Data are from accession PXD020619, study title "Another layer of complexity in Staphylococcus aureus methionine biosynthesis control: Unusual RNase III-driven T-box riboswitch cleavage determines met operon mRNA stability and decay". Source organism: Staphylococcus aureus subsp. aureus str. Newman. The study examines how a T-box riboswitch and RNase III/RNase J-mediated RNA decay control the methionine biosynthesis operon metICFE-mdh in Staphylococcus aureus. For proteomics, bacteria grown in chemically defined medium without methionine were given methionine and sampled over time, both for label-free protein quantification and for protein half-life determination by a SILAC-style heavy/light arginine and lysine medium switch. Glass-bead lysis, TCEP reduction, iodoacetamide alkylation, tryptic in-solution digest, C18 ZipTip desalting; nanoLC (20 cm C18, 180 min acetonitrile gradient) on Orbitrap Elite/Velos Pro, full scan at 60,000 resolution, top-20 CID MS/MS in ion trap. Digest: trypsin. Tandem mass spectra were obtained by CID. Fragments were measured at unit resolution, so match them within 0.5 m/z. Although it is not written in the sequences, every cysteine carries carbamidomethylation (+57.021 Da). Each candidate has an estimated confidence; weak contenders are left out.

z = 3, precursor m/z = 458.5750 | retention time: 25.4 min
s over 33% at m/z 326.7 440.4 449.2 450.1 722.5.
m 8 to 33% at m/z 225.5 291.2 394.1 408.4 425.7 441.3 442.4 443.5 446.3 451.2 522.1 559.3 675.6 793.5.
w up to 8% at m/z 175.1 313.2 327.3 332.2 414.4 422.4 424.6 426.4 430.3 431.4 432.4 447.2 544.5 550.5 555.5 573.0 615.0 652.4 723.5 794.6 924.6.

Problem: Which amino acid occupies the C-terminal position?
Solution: Lysine (K)

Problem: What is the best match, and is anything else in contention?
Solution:
1. RGVHMAYVQGQK - 99%

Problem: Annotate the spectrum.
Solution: b4 = 450.1, b8-18^2 or b8-17^2 = 449.2, y6 = 722.5, b6^2 = 326.7, b7^2 = 408.4, y7 = 793.5, y5 = 559.3, b5^2 = 291.2, b4 iso1 = 451.2, b4^2 = 225.5, b9^2 = 522.1, b10^2 = 550.5, y6 iso1 = 723.5, y3 = 332.2, b6 = 652.4, b3 = 313.2, y7 iso1 = 794.6, y8 = 924.6

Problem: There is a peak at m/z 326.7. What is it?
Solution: Assignment for m/z 326.7: b6^2, i.e. the first 6 residues (RGVHMA), charge 2+.

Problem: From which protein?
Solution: Uncharacterized protein (NWMN_2250, A0A0H3KER0), residues 45 to 56.

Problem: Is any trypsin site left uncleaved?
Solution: 1, located after R1.